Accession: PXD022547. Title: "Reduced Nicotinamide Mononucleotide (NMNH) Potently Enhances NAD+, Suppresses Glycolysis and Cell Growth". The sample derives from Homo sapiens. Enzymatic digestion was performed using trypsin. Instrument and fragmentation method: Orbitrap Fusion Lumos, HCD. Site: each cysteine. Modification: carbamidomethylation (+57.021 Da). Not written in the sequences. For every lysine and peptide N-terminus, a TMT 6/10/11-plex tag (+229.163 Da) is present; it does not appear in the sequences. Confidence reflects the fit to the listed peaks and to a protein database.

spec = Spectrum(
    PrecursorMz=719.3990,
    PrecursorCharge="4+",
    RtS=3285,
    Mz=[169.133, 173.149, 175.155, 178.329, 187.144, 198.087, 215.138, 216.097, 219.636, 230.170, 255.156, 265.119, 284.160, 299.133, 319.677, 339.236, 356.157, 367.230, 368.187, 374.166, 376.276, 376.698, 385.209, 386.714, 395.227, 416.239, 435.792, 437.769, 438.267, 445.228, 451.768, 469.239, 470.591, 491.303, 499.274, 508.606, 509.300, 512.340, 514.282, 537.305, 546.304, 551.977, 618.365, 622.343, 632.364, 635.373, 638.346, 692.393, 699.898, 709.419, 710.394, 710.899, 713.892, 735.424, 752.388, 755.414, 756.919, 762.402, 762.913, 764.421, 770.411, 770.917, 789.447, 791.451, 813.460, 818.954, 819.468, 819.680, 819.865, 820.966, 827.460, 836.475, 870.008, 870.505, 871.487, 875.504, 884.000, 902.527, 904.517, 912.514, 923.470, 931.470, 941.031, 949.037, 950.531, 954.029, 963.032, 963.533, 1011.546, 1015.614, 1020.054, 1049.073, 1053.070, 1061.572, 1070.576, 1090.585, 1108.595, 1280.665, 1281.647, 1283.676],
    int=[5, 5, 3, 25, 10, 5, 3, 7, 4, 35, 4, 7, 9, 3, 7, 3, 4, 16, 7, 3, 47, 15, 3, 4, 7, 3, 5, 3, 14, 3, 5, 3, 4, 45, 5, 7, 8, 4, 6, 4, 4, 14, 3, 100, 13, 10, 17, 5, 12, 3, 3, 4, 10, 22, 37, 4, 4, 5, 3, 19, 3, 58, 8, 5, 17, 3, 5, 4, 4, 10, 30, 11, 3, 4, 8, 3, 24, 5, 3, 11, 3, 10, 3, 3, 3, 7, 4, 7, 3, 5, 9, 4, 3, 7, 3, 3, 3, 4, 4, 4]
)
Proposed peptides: {"HAAENPGKYNILGTNTIMDK": "99%"}
PTMs: only the fixed ones
Elemental formula: C118[13C]12H211N30[15N]3O37S
Theoretical neutral mass: 2873.5678 Da
Mass error: -0.3 ppm
Share of listed intensity explained: 70%
Backbone bonds with an ion: 17 of 19
Protein: Heterogeneous nuclear ribonucleoprotein U (HNRNPU, Q00839)
Taxon: Homo sapiens
Neutral mass: 2873.567 Da
Annotated peaks:
- int TI-CO, 187.144
- int TN-H2O, 198.087
- int TI, 215.138
- int TN, 216.097
- b2^2, 219.636
- intact tag, 230.170
- b3^2, 255.156
- b4^2, 319.677
- a1, 339.236
- b1, 367.230
- b5-NH3^2, 368.187
- int GTNT, 374.166
- y1, 376.276
- b5^2, 376.698
- b2, 438.267
- b7-NH3^2, 445.228
- y2, 491.303
- b3, 509.300
- int PGK, 512.340
- b10^3, 514.282
- b11^3, 551.977
- y3, 622.343
- b8^2, 632.364
- int KYN, 635.373
- b4, 638.346
- int GKYN, 692.393
- b9^2, 713.892
- y4, 735.424
- b5, 752.388
- b10-NH3^2, 762.402
- b10^2, 770.917
- int PGKYN, 789.447
- b11-NH3^2, 818.954
- b11^2, 827.460
- y5, 836.475
- b12^2, 884.000
- int PGKYNI, 902.527
- b13^2, 912.514
- b14-H2O^2, 954.029
- b14^2, 963.032
- b14^2 iso1, 963.533
- b15-NH3^2, 1011.546
- b15^2, 1020.054
- b16-H2O^2, 1061.572
- b16^2, 1070.576
- y8-H2O, 1090.585
- y8, 1108.595